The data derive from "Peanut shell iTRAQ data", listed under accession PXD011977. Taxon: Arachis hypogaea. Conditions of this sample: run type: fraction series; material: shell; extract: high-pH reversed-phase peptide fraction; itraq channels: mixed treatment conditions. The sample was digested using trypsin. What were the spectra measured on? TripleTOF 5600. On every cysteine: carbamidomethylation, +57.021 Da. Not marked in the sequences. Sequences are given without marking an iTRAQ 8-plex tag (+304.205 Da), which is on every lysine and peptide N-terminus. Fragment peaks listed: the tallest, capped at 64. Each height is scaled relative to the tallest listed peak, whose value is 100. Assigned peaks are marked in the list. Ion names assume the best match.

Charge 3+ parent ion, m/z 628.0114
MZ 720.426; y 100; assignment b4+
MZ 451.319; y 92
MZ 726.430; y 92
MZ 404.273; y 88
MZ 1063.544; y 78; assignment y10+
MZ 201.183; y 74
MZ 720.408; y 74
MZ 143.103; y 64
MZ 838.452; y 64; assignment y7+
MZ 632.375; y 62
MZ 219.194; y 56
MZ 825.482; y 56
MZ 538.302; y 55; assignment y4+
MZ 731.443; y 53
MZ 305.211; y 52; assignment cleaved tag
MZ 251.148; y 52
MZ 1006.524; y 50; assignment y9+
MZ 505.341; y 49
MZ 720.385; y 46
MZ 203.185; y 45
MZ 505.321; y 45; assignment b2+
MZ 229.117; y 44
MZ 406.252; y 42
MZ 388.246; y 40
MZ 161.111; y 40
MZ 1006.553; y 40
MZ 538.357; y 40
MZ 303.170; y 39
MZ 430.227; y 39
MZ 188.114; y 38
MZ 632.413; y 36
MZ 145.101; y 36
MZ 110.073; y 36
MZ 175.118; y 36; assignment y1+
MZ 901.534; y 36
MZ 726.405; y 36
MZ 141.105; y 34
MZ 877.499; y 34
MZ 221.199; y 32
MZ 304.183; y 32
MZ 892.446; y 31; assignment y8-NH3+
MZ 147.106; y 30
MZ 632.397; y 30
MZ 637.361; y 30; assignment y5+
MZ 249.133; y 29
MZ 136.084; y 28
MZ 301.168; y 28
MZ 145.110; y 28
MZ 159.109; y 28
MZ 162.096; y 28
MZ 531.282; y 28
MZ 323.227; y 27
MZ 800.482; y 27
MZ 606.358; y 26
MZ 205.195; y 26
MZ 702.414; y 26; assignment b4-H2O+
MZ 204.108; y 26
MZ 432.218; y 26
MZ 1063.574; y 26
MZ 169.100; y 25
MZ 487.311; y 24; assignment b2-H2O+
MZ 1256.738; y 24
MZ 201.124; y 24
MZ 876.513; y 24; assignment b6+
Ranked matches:
1. TVTNVGPANSVYTVR	near certain
Precursor mass error: -7.4 ppm
Bond coverage: 8 of 14
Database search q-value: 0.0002
Protein's organism: Arachis hypogaea
Observed mass: 1881.012 Da
Stretches of unproven order: T1-V2, T3-N4, P7-A8, N9-S10, Y12-V14